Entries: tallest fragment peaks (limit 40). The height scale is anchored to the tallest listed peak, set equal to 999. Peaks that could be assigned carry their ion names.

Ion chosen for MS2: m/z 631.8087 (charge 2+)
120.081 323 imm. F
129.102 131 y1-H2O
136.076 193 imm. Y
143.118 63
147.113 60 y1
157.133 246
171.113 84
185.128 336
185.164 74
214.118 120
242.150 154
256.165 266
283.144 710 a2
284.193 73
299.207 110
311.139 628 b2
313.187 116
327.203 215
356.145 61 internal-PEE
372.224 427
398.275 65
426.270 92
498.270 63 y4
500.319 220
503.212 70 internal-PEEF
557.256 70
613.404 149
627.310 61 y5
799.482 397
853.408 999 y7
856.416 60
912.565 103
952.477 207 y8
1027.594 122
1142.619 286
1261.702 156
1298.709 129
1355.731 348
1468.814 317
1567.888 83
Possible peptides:
- FYVPEEFFGK 99%
Modifications: none | Formula: C64H83N11O16 | Calculated monoisotopic mass: 1261.6019 Da | Precursor error: +0.7 ppm | Bond coverage: 5 of 9 | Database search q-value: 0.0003 | Protein: Polynucleotide 3'-phosphatase ZDP-like isoform X1 (LOC107786424, A0A1S3ZGA2) | Protein positions: 366-375 | Residues whose order the peaks leave open: F1-Y2, P4-E5, F7-G9

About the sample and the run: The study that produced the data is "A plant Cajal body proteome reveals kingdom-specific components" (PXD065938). Taxon: Nicotiana benthamiana. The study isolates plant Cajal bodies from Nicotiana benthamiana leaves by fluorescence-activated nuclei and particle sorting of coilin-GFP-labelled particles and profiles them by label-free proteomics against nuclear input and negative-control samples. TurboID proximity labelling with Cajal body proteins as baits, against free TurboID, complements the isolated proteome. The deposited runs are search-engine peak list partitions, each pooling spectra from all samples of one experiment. enzyme=trypsin. Multiply charged fragments may be listed at their singly charged m/z, since the data were charge-deconvoluted.